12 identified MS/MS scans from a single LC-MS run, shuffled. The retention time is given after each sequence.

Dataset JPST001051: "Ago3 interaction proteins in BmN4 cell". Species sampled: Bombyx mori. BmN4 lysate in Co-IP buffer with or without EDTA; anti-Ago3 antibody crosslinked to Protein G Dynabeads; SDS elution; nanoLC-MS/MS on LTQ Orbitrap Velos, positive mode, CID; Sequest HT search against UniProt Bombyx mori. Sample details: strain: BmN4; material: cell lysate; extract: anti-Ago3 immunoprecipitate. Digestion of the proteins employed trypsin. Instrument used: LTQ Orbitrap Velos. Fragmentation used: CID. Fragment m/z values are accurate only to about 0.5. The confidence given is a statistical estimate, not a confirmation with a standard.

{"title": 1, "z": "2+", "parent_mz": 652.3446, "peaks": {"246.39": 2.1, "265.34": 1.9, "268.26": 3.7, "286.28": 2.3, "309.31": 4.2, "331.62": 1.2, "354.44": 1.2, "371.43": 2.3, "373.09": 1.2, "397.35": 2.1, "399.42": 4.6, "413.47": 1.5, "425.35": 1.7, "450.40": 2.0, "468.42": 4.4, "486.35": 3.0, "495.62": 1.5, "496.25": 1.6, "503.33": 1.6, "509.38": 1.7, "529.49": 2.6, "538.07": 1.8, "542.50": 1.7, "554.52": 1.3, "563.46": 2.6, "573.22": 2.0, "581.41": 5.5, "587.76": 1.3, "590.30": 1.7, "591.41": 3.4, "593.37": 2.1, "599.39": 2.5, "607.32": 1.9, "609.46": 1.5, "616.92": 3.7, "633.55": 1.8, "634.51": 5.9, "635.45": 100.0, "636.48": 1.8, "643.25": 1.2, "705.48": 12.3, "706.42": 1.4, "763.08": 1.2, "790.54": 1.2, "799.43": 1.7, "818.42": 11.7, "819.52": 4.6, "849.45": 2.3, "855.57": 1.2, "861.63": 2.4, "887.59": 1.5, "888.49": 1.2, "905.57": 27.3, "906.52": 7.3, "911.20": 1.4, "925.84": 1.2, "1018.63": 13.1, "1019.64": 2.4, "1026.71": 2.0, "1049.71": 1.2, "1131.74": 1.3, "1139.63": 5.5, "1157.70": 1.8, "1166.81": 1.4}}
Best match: ATILSIDDNDVK
Confidence: confident, 99%
Fragment annotation:
246.39 → y2
268.26 → b3-H2O
286.28 → b3
371.43 → a4
399.42 → b4
468.42 → b5-H2O
486.35 → b5
581.41 → b6-H2O
599.39 → b6
616.92 → y11^2+
705.48 → y6
706.42 → y6 isotope
818.42 → y7
819.52 → y7 isotope
905.57 → y8
906.52 → y8 isotope
1018.63 → y9
1019.64 → y9 isotope
1139.63 → b11-H2O
Eluted at 13.9 min

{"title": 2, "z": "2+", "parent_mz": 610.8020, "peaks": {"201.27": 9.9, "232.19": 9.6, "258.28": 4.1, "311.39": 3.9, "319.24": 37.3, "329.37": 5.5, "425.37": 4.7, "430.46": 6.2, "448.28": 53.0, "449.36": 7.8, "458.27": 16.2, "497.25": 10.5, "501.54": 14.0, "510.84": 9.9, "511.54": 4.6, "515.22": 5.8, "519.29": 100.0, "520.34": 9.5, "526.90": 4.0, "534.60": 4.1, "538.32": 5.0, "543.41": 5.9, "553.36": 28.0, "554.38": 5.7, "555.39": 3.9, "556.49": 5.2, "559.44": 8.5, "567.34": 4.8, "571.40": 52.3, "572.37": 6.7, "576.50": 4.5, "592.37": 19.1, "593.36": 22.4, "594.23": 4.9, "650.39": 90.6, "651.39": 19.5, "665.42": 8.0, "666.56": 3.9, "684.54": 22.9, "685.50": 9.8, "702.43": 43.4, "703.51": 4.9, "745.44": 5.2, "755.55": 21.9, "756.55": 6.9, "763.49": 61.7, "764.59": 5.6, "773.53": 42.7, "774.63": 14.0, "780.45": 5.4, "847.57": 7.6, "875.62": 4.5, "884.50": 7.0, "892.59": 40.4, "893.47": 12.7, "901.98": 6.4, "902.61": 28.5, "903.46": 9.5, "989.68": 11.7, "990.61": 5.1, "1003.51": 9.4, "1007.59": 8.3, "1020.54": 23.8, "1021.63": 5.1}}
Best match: SIQELMAESGR
Confidence: confident, 99%
Fragment annotation:
201.27 → b2
232.19 → y2
311.39 → b3-H2O
319.24 → y3
329.37 → b3
448.28 → y4
449.36 → y4 isotope
458.27 → b4
510.84 → y9^2+
519.29 → y5
520.34 → y5 isotope
543.41 → a5
553.36 → b5-H2O
567.34 → y10^2+
571.40 → b5
572.37 → b5 isotope
650.39 → y6
651.39 → y6 isotope
702.43 → b6
703.51 → b6 isotope
755.55 → b7-H2O
763.49 → y7
764.59 → y7 isotope
773.53 → b7
774.63 → b7 isotope
884.50 → b8-H2O
892.59 → y8
893.47 → y8 isotope
902.61 → b8
903.46 → b8 isotope
989.68 → b9
990.61 → b9 isotope
1003.51 → y9-NH3
1020.54 → y9
1021.63 → y9 isotope
Eluted at 14.0 min

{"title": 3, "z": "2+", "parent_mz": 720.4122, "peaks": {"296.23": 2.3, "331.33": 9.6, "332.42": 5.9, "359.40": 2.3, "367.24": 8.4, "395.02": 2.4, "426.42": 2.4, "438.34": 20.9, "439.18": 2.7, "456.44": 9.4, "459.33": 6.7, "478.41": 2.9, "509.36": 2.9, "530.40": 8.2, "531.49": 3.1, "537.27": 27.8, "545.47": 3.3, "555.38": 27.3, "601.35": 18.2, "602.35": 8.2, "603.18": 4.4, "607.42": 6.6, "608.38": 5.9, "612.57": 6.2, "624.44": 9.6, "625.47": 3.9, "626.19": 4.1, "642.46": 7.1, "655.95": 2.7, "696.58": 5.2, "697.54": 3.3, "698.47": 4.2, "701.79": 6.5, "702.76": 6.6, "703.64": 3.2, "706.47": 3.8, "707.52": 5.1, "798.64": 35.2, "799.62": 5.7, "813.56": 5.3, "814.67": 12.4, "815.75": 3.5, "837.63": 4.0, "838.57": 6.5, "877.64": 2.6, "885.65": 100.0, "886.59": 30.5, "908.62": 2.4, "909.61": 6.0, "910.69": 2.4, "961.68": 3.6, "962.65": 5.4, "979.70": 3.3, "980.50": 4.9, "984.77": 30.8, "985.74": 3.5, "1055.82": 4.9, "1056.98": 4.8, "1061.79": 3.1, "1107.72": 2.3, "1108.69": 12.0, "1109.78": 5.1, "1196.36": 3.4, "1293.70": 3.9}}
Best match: ESPAAVSPGVALTLK
Confidence: confident, 98%
Fragment annotation:
296.23 → b3-H2O
367.24 → b4-H2O
438.34 → b5-H2O
439.18 → b5-H2O isotope
456.44 → b5 or y4-H2O
537.27 → b6-H2O
545.47 → y5
555.38 → b6
612.57 → y13^2+
624.44 → b7-H2O
625.47 → b7-H2O isotope
642.46 → b7
798.64 → y8
799.62 → y8 isotope
877.64 → b10-H2O
885.65 → y9
886.59 → y9 isotope
984.77 → y10
985.74 → y10 isotope
1055.82 → y11
1061.79 → b12-H2O
Eluted at 15.0 min

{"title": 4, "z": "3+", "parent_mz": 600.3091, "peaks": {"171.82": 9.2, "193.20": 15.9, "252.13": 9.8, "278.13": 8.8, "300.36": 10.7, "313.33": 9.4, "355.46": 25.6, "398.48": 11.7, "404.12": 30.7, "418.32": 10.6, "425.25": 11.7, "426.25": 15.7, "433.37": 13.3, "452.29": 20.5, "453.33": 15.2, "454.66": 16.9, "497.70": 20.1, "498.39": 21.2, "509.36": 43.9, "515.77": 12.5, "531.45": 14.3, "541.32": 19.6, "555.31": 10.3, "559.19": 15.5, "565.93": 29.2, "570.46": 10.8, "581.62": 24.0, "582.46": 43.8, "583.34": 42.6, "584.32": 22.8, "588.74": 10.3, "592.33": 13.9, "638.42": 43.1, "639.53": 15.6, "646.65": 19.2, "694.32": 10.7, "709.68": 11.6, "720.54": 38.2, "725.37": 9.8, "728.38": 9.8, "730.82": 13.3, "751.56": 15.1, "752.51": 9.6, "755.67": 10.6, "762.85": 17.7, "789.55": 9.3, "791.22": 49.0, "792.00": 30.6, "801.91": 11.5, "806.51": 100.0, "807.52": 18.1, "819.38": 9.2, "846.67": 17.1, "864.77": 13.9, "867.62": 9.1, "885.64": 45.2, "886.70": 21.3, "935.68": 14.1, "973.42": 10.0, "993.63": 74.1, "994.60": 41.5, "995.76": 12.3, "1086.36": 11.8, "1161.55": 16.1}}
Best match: KPIPEADIEPAEGGGYR
Confidence: confident, 99%
Fragment annotation:
355.46 → y7^2+
404.12 → y8^2+
452.29 → y4
497.70 → b9^2+
509.36 → y5
581.62 → b11^2+
582.46 → y11^2+
638.42 → y6
639.53 → y6 isotope
751.56 → b7
752.51 → b7 isotope
806.51 → y8
807.52 → y8 isotope
993.63 → b9
994.60 → b9 isotope
Eluted at 11.7 min

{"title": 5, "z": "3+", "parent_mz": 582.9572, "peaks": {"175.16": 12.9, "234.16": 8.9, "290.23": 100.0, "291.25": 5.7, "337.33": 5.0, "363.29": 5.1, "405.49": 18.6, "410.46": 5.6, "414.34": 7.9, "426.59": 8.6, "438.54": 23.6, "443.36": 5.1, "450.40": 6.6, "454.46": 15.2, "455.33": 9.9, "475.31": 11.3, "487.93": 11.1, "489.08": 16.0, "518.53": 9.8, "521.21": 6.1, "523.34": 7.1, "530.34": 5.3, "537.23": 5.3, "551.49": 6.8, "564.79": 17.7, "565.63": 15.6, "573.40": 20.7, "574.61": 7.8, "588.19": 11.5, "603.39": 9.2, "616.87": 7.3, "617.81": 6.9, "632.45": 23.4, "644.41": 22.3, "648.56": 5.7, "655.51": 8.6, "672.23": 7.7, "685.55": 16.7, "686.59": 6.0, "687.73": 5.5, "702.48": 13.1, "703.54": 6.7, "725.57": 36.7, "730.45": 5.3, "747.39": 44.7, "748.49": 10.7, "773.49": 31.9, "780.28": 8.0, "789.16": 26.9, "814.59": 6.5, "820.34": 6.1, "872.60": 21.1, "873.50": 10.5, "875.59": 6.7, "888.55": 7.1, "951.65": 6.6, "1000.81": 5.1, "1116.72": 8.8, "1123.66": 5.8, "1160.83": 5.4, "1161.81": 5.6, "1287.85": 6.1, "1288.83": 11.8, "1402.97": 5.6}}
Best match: AVKDTEEVKDNIDDR
Confidence: confident, 99%
Fragment annotation:
175.16 → y1
290.23 → y2
414.34 → b4
438.54 → y7^2+
487.93 → y8^2+
518.53 → y4
616.87 → y10^2+
632.45 → y5
644.41 → b6
672.23 → b12^2+
730.45 → y6-NH3
747.39 → y6
748.49 → y6 isotope
773.49 → b7
789.16 → y13^2+
872.60 → b8
873.50 → b8 isotope
875.59 → y7
Eluted at 8.4 min

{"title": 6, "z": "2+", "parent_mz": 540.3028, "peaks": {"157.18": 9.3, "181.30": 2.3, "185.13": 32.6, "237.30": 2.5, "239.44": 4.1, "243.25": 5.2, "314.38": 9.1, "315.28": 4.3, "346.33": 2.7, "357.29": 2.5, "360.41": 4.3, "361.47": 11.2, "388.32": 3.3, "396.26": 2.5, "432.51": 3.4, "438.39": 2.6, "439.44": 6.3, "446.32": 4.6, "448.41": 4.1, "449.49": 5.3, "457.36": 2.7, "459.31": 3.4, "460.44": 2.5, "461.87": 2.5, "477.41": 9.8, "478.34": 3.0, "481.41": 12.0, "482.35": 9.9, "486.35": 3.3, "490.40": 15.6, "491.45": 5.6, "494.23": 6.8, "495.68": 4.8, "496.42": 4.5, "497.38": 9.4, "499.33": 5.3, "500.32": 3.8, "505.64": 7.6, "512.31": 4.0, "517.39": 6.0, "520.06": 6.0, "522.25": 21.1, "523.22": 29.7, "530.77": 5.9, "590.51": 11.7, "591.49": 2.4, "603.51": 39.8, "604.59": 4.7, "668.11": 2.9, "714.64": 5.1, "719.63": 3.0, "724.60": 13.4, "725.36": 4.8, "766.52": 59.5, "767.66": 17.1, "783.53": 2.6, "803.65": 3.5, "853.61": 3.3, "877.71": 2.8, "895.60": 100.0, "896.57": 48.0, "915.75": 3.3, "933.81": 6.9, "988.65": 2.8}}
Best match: ALEYIETIK
Confidence: confident, 99%
Fragment annotation:
157.18 → a2
185.13 → b2
243.25 → y2-NH3
314.38 → b3
361.47 → y3
459.31 → b4-H2O
477.41 → b4
478.34 → b4 isotope
490.40 → y4
491.45 → y4 isotope
590.51 → b5
591.49 → b5 isotope
603.51 → y5
604.59 → y5 isotope
719.63 → b6
766.52 → y6
767.66 → y6 isotope
877.71 → y7-H2O
895.60 → y7
896.57 → y7 isotope
915.75 → b8-H2O
933.81 → b8
Eluted at 14.4 min

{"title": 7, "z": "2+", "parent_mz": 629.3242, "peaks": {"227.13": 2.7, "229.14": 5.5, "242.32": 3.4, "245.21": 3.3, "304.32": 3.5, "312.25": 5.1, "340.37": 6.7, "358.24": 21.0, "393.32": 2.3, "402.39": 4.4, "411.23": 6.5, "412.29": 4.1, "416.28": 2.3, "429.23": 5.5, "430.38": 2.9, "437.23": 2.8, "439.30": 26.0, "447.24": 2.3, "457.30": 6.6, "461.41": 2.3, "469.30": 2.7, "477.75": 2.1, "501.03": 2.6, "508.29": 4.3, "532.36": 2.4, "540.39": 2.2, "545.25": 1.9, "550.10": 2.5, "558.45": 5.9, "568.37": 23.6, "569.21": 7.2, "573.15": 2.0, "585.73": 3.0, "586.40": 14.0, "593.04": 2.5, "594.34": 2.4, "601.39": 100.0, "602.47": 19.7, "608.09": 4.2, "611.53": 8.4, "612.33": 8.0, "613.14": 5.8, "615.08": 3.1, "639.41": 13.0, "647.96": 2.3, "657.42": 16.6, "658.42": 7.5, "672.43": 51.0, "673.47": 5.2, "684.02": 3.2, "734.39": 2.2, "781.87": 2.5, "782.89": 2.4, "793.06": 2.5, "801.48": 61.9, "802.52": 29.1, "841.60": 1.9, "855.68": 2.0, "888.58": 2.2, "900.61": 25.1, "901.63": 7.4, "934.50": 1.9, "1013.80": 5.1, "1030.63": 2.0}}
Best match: EDIVEAPSIER
Confidence: confident, 99%
Fragment annotation:
227.13 → b2-H2O
245.21 → b2
304.32 → y2
358.24 → b3
429.23 → a4
439.30 → b4-H2O
457.30 → b4
568.37 → b5-H2O
569.21 → b5-H2O isotope
586.40 → b5
601.39 → y5
602.47 → y5 isotope
639.41 → b6-H2O
657.42 → b6
658.42 → b6 isotope
672.43 → y6
673.47 → y6 isotope
801.48 → y7
802.52 → y7 isotope
841.60 → b8
900.61 → y8
901.63 → y8 isotope
Eluted at 12.4 min

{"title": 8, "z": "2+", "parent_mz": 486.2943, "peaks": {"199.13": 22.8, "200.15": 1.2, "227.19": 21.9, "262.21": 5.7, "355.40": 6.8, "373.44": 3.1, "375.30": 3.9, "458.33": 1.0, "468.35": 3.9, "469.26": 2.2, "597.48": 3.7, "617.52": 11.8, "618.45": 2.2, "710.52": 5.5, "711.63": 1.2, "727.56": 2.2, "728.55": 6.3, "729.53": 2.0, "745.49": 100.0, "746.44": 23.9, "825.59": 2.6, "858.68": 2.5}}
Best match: LIQEILDK
Confidence: confident, 99%
Fragment annotation:
199.13 → a2
227.19 → b2
262.21 → y2
355.40 → b3
373.44 → y6^2+
375.30 → y3
597.48 → b5
617.52 → y5
618.45 → y5 isotope
710.52 → b6
711.63 → b6 isotope
727.56 → y6-H2O
728.55 → y6-NH3
729.53 → y6-NH3 isotope
745.49 → y6
746.44 → y6 isotope
825.59 → b7
858.68 → y7
Eluted at 13.9 min

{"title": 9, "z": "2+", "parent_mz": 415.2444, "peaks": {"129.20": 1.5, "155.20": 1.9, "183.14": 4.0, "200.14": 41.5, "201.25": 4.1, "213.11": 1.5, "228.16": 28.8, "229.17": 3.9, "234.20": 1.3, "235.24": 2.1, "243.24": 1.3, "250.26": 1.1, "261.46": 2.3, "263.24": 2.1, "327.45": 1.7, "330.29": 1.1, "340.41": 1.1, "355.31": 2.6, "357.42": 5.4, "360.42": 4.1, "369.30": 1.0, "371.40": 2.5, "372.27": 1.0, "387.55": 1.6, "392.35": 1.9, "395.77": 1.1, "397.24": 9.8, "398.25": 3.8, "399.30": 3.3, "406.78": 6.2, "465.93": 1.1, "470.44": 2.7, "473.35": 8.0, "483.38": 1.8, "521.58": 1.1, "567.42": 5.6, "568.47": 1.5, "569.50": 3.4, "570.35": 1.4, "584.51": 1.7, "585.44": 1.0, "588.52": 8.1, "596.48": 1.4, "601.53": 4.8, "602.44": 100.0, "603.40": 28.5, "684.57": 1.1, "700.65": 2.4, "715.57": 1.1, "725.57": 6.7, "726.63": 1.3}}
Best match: NIEIVNK
Confidence: confident, 98%
Fragment annotation:
200.14 → a2
228.16 → b2
261.46 → y2
357.42 → b3
360.42 → y3
470.44 → b4
473.35 → y4
569.50 → b5
570.35 → b5 isotope
602.44 → y5
603.40 → y5 isotope
Eluted at 10.2 min

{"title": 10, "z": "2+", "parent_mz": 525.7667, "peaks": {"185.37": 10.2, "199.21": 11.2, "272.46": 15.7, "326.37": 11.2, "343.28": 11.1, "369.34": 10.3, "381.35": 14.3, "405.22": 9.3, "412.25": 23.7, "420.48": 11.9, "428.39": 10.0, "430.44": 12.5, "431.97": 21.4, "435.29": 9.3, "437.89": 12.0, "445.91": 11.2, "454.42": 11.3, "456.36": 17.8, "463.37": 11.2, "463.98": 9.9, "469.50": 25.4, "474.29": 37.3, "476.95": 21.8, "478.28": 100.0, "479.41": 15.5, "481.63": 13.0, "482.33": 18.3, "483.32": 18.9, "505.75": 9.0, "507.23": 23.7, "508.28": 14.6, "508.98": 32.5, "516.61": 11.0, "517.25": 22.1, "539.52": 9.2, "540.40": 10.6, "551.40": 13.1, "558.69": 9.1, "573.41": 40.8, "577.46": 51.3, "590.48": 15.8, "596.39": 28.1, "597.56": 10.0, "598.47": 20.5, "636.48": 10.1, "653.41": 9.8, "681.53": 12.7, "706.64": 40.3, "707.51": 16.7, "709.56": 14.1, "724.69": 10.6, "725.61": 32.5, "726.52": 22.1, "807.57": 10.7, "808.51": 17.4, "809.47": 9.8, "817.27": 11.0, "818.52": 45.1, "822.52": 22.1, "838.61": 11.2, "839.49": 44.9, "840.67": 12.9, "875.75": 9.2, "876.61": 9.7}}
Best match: DTQEVPHPK
Confidence: confident, 98%
Fragment annotation:
199.21 → b2-H2O
381.35 → y3
456.36 → b4-H2O
474.29 → b4
478.28 → y4
479.41 → y4 isotope
573.41 → b5
577.46 → y5
653.41 → b6-NH3
706.64 → y6
707.51 → y6 isotope
807.57 → b7
Eluted at 7.1 min

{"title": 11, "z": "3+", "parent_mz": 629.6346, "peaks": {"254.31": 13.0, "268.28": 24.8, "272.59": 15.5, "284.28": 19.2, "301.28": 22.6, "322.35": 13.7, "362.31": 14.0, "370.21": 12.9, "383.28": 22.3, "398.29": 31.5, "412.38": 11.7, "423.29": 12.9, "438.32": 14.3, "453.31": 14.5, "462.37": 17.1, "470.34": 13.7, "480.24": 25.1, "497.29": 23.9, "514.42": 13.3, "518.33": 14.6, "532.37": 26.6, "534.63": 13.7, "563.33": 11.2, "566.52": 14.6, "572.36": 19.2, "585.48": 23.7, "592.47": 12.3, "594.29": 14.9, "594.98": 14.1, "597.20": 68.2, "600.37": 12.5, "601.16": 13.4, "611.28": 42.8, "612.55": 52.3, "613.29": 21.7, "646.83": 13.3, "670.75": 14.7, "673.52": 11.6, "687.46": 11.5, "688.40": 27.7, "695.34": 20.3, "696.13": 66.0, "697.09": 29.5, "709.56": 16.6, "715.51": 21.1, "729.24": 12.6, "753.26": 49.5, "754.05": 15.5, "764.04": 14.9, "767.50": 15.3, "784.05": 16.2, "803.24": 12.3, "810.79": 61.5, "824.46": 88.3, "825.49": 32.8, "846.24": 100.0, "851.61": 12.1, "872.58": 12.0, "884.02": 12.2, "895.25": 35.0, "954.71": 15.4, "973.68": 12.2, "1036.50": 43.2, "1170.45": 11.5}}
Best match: VPADNPTRPDEC(cam)VNFR
Confidence: confident, 98%
Fragment annotation:
268.28 → b3 or y4^2+
322.35 → y2
383.28 → b4
398.29 → y9^3+
470.34 → y7^2+
480.24 → b5-NH3
497.29 → b5
518.33 → y4-NH3
532.37 → b10^2+
594.29 → b6
597.20 → y9^2+ or b11^2+
695.34 → y5 or b7
696.13 → y11^2+
753.26 → y12^2+
810.79 → y13^2+
824.46 → y6
825.49 → y6 isotope
846.24 → y14^2+
851.61 → b8
1036.50 → y8
Eluted at 11.3 min

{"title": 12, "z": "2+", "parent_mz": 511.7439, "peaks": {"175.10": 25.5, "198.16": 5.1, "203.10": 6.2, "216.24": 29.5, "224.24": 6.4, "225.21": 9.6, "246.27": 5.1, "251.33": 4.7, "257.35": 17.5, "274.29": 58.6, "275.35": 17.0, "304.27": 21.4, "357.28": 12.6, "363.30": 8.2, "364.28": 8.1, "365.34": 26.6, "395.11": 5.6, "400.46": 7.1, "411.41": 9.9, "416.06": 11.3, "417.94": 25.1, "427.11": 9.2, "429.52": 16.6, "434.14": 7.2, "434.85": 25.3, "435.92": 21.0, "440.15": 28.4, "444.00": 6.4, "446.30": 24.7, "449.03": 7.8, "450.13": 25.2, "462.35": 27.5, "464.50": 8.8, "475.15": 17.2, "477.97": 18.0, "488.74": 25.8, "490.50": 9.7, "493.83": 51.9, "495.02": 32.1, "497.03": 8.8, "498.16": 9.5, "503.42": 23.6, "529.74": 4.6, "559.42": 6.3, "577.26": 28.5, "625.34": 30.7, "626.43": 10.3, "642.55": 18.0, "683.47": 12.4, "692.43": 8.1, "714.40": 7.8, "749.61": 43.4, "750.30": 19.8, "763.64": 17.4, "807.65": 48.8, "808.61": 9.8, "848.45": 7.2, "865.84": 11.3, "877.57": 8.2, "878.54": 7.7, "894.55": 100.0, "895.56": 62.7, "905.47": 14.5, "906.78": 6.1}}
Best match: KSDDSSEVR
Confidence: confident, 99%
Fragment annotation:
175.10 → y1
198.16 → b2-H2O
216.24 → b2
257.35 → y2-NH3
274.29 → y2
446.30 → b4
490.50 → y4
559.42 → y5-H2O
577.26 → y5
692.43 → y6
749.61 → b7
807.65 → y7
808.61 → y7 isotope
848.45 → b8
894.55 → y8
895.56 → y8 isotope
Eluted at 5.4 min